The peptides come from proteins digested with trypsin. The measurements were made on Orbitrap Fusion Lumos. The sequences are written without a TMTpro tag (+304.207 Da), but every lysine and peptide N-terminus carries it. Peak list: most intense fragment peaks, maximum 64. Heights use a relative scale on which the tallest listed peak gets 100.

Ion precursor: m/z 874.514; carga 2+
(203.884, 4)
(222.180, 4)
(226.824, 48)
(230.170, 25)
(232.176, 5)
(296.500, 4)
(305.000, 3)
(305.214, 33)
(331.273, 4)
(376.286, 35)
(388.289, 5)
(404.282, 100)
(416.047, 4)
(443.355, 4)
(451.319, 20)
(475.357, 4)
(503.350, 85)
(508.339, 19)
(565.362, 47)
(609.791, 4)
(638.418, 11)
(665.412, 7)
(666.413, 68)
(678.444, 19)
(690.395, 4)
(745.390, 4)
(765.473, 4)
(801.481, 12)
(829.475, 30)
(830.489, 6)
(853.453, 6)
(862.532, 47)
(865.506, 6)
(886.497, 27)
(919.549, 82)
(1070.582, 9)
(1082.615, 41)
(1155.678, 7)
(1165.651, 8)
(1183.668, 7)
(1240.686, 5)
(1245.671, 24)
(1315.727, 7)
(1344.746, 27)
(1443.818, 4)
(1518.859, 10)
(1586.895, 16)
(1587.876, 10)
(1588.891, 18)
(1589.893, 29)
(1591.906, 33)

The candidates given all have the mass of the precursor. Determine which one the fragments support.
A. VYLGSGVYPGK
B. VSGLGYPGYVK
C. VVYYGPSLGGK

Selected: C, VVYYGPSLGGK. b and y ions matched in the spectrum: 5 for A, 3 for B and 18 for C.

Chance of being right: 99%
Explained peaks: tag ion (305.214), a1 (376.286), b1 (404.282), y1 (451.319), a2 (475.357), b2 (503.350), y2 (508.339), y3 (565.362), a3 (638.418), b3 (666.413), y4 (678.444), y5 (765.473), a4 (801.481), b4 (829.475), y6 (862.532), precursor-18^2 (865.506), b5 (886.497), y7 (919.549), b7 (1070.582), y8 (1082.615), a8 (1155.678), b8-18 (1165.651), b8 (1183.668), b9 (1240.686), y9 (1245.671), y10 (1344.746)